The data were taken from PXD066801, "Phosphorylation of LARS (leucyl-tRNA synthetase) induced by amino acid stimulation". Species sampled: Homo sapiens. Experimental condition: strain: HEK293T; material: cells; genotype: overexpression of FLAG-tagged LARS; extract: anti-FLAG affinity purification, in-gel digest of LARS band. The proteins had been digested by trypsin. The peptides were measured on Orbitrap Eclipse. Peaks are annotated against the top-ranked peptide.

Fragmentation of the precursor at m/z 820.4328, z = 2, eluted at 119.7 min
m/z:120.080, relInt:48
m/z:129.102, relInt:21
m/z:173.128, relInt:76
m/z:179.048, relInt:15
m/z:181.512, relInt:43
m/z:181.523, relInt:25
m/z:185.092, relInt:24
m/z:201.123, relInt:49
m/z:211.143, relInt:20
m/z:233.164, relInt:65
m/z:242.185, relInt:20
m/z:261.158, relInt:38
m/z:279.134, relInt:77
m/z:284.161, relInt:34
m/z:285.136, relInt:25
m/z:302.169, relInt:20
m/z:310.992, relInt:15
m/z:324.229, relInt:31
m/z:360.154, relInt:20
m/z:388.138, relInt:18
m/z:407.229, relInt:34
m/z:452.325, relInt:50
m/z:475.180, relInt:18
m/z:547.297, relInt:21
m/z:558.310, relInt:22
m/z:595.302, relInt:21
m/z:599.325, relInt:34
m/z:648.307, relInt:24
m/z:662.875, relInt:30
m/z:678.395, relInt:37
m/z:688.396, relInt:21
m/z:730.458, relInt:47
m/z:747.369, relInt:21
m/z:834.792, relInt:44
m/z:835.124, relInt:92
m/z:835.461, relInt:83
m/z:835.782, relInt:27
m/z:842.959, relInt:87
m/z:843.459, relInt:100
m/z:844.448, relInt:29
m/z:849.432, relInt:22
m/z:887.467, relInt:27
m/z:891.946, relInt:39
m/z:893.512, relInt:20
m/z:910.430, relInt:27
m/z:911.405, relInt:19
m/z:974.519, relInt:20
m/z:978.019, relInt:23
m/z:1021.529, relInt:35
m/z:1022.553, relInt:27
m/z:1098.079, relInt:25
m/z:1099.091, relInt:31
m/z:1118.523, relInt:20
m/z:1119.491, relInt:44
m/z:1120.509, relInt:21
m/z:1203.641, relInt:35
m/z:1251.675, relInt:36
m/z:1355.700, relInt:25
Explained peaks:
  279.134 y2
  407.229 y3
  730.458 y6
  893.512 y7
  261.158 b2
  747.369 b6
  910.430 b7
  233.164 a2
  120.080 imm. F
Possible sequences:
#1 FLEEEVYPLLKPY (confidence 0.65)
Observed mass: 1638.851 Da